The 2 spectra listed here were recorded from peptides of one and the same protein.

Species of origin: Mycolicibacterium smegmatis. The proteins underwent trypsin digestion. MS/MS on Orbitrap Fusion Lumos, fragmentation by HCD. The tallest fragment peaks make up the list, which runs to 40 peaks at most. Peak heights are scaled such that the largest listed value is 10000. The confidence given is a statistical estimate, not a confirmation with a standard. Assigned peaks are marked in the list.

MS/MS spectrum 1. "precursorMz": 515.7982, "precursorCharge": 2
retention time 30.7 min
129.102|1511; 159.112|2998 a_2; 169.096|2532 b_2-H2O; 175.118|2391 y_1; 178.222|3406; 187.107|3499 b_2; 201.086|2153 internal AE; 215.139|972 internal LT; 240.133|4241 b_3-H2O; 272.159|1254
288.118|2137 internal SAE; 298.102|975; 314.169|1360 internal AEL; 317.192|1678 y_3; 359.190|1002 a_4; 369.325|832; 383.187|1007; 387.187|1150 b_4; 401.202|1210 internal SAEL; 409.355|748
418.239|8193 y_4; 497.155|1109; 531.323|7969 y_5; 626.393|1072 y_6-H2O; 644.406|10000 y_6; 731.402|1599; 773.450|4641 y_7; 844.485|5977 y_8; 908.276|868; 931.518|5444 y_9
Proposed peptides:
* VSAELLTAAR, probability 0.99

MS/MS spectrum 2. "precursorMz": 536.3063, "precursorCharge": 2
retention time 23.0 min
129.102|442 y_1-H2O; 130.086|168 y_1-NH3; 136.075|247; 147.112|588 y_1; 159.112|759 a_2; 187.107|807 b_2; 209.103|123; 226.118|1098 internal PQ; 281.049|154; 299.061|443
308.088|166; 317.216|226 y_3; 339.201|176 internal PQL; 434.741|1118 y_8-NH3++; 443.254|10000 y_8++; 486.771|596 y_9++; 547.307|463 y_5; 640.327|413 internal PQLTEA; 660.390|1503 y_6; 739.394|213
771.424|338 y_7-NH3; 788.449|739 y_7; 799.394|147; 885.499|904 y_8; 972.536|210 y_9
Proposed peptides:
* VSPQLTEAVK, probability 0.99

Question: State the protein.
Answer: Electron transfer flavoprotein alpha-subunit (etfA, I7FZT6).

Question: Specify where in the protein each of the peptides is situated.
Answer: VSAELLTAAR (18-27), VSPQLTEAVK (305-314).

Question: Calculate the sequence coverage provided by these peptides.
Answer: Coverage 6% (20/318 residues).